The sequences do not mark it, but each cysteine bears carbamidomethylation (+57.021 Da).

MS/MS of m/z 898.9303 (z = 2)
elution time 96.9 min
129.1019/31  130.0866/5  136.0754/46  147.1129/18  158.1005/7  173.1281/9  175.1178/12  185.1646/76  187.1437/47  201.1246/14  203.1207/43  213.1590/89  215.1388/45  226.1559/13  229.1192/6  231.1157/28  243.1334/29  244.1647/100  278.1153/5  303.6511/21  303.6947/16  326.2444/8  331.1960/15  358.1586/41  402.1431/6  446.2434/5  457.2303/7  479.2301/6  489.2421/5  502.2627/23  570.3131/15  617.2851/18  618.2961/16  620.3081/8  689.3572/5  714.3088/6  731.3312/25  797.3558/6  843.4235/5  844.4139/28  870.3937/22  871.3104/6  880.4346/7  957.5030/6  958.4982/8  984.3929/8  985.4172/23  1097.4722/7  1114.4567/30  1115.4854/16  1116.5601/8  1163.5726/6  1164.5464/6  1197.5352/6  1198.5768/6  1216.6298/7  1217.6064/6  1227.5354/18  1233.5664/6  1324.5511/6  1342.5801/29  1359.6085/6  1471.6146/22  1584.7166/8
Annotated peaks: 147.11 (y1), 244.16 (y2), 620.31 (y5), 870.39 (y7), 985.42 (y8), 1114.46 (y9), 1227.54 (y10), 1342.58 (y11), 1471.61 (y12), 1584.72 (y13), 213.16 (b2), 326.24 (b3), 570.31 (b5), 129.10 (y1-18), 130.09 (y1-17), 226.16 (y2-18), 489.24 (y4-17), 1324.55 (y11-18), 185.16 (a2), 201.12 (internal-N(deam)L-28), 215.14 (internal-IE-28), 229.12 (internal-N(deam)L), 243.13 (internal-IE), 358.16 (internal-IEN(deam)), 457.23 (internal-VIEN(deam)), 136.08 (imm(Y))
Top hit: LVIEN(deam)LEDSYNFDPK
Confidence: confident
Calculated monoisotopic mass: 1795.8516 Da
Precursor error: -3.1 ppm
Backbone bonds with an ion: 10 of 14
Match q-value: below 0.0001
Observed mass: 1795.846 Da

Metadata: Sample origin: Streptococcus mutans serotype C. Conditions of this sample: material: cytoplasmic membrane; medium: Terleckyj defined medium; genotype: wild type. Protease used: trypsin. Instrument for these spectra: Q Exactive HF.